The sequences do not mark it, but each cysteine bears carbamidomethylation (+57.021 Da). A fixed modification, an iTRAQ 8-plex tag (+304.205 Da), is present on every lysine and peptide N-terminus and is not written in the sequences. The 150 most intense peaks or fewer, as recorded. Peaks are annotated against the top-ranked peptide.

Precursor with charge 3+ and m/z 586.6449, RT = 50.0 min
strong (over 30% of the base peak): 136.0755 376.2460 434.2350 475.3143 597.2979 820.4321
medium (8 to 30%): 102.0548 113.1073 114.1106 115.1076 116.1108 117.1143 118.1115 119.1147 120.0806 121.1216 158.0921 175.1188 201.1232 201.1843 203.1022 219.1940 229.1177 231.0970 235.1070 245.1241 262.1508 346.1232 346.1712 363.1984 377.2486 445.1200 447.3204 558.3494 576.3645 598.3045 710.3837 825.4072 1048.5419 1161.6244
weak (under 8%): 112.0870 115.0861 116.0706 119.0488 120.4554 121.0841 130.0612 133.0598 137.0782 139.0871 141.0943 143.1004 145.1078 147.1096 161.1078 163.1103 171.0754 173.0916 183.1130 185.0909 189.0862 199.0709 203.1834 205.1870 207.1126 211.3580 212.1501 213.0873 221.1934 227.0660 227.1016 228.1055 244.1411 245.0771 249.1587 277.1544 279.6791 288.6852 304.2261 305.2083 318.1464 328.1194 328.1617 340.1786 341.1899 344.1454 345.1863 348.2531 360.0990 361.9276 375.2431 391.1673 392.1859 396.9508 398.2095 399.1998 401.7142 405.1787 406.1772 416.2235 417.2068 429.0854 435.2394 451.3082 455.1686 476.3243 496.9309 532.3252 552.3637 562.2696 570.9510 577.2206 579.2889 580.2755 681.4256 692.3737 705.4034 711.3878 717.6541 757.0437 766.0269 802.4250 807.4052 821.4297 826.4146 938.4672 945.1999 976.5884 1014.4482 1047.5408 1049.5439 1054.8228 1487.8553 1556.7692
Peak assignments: 376.2460 b1; 136.0755 imm. Y; 475.3143 b2; 597.2979 y5; 434.2350 y4; 820.4321 b5; 201.1232 int. VT; 1048.5419 b7; 175.1188 y1; 119.1147 tag reporter; 118.1115 tag reporter; 710.3837 y6; 117.1143 tag reporter; 115.1076 tag reporter; 121.1216 tag reporter; 558.3494 b3-H2O; 114.1106 tag reporter; 113.1073 tag reporter; 229.1177 int. DL; 825.4072 y7; 116.1108 tag reporter; 447.3204 a2; 158.0921 y1-NH3; 102.0548 imm. E; 346.1232 int. TED; 363.1984 y3; 245.1241 y2-NH3; 576.3645 b3; 203.1022 int. TE-CO; 262.1508 y2; 235.1070 int. YA; 346.1712 y3-NH3; 598.3045 y5 M+1; 377.2486 b1 M+1; 1161.6244 b8; 231.0970 int. TE; 207.1126 int. YA-CO; 821.4297 b5 M+1; 305.2083 tag ion; 416.2235 y4-H2O; 579.2889 y5-H2O; 705.4034 b4; 1049.5439 b7 M+1; 711.3878 y6 M+1; 348.2531 a1; 183.1130 int. VT-H2O; 826.4146 y7 M+1; 344.1454 int. DLD; 227.0660 int. ED-H2O; 249.1587 int. LY-CO; 345.1863 y3-H2O; 112.0870 imm. R-NH3; 476.3243 b2 M+1; 245.0771 int. ED; 173.0916 int. AT; 244.1411 y2-H2O; 189.0862 int. TS; 435.2394 y4 M+1; 580.2755 y5-NH3; 277.1544 int. LY; 807.4052 y7-H2O; 692.3737 y6-H2O; 417.2068 y4-NH3; 802.4250 b5-H2O; 171.0754 int. TS-H2O; 137.0782 imm. Y M+1; 213.0873 int. TE-H2O; 392.1859 int. DLY
Suggested sequence: AVTEDLDLYATSR
Match probability: 0.99
Close rivals: none found
Mods: only the fixed ones | Intensity explained: 79% | Bond coverage: 12 of 12 | Protein match: Calcium uptake protein 3, mitochondrial (Micu3, A0A8I6A2H6) | Location: 126-138 | Residues whose order the peaks leave open: none

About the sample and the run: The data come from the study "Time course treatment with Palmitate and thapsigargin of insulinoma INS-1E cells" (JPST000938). Taxonomy: Rattus rattus. Proteins digested, iTRAQ 8-plex labelled, pooled, fractionated by liquid chromatography (fractions each run separately), analysed by LC-MS/MS on LTQ Orbitrap Velos. The sample: material: INS-1E insulinoma cells; strain: INS-1E. Digest: trypsin. Setup: LTQ Orbitrap Velos, HCD.